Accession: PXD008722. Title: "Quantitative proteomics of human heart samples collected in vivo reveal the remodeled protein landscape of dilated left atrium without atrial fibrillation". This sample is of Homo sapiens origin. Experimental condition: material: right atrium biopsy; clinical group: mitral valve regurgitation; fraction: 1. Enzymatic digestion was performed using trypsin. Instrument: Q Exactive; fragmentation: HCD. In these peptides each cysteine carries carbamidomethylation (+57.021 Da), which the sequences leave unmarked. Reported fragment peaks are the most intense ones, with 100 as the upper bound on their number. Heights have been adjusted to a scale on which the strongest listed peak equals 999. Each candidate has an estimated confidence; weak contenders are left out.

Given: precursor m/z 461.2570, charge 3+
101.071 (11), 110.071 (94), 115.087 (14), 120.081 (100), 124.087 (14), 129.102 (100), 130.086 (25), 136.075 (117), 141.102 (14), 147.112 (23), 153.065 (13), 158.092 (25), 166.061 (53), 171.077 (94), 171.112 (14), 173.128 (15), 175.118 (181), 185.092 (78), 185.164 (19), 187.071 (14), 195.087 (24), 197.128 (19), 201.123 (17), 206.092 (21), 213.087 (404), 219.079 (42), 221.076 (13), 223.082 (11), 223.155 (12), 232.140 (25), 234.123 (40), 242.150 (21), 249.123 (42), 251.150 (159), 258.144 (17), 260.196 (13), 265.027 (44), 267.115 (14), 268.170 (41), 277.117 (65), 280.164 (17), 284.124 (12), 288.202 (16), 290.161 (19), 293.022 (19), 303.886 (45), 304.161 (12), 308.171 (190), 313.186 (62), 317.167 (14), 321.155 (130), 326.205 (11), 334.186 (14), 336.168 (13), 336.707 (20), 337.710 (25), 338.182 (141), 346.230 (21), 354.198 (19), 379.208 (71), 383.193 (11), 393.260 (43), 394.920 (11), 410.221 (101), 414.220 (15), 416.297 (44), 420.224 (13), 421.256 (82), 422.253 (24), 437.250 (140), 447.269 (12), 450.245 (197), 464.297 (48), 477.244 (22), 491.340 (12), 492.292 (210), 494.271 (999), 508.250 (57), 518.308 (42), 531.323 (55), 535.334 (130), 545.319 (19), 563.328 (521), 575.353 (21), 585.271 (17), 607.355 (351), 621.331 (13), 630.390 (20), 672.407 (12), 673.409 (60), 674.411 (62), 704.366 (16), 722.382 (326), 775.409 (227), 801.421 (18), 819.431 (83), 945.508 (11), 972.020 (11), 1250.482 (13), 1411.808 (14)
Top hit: IHGLAAPDIGVYR (prob. 0.99)
Mods: none; Chemical formula: C63H100N18O17; Error: -1.6 ppm; Explained intensity: 73%; Bond coverage: 11 of 12; Protein's organism: Homo sapiens; Residues whose order the peaks leave open: I1-H2
Fragment ions:
175.118	y1
338.182	y2
437.250	y3
494.271	y4
607.355	y5
722.382	y6
819.431	y7
410.221	y7++
251.150	b2
308.171	b3
421.256	b4
492.292	b5
563.328	b6
775.409	b8
945.508	b10
158.092	y1-NH3
321.155	y2-NH3
420.224	y3-NH3
477.244	y4-NH3
704.366	y6-H2O
801.421	y7-H2O
290.161	b3-H2O
545.319	b6-H2O
223.155	a2
393.260	a4
464.297	a5
535.334	a6
171.112	int. GL
185.092	int. PD-CO
195.087	int. HG
213.087	int. PD
242.150	int. GLA
284.124	int. APD
313.186	int. GLAA
379.208	int. HGLA
383.193	int. PDIG
110.071	imm(H)
136.075	imm(Y)